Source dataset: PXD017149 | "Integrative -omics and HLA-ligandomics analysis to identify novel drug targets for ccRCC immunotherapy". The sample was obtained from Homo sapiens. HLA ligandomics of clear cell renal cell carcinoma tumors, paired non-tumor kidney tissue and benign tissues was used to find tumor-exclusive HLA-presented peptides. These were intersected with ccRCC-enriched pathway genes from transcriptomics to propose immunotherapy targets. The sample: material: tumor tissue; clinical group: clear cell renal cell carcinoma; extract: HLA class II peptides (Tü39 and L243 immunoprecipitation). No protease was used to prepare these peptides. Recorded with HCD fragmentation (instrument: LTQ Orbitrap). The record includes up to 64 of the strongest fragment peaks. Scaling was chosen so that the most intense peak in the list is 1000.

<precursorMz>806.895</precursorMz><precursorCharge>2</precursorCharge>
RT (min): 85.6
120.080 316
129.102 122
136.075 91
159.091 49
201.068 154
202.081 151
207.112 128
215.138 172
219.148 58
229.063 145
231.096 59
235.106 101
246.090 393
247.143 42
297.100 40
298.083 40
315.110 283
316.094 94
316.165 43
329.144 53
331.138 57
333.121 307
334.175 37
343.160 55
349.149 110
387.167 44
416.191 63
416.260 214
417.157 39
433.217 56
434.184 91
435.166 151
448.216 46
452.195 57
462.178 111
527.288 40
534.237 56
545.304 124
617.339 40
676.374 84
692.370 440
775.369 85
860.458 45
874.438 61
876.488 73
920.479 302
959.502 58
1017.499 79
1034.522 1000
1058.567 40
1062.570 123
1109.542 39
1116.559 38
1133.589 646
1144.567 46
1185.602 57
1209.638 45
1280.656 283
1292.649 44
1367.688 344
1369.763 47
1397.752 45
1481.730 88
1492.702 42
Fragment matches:
y(4) 416.260
y(5) 545.304
y(6) 692.370
y(8) 920.479
y(9) 1034.522
y(10) 1133.589
y(11) 1280.656
y(12) 1367.688
y(13) 1481.730
b(2) 246.090
b(3) 333.121
y(5)-H2O 527.288
y(9)-NH3 1017.499
y(10)-NH3 1116.559
b(2)-NH3 229.063
b(3)-H2O 315.110
b(3)-NH3 316.094
b(4)-H2O 462.178
NS internal 202.081
SF-CO internal 207.112
FV-CO internal 219.148
SF internal 235.106
FV internal 247.143
SFV-H2O internal 316.165
VND internal 329.144
NSF-H2O internal 331.138
SFV internal 334.175
NDI internal 343.160
NSF internal 349.149
FER internal 433.217
NSFV internal 448.216
imm(F) 120.080
Proposed sequence: MNSFVNDIFERIAG (confidence 99%)
Matched intensity: 74%
Backbone bonds with an ion: 9 of 13
Precursor neutral mass: 1611.775 Da
Another precursor seems to contribute: SGPYFWSLPSRFLG (2+), giving y(6) 676.374, y(8) 876.488, y(9) 1062.570, y(10) 1209.638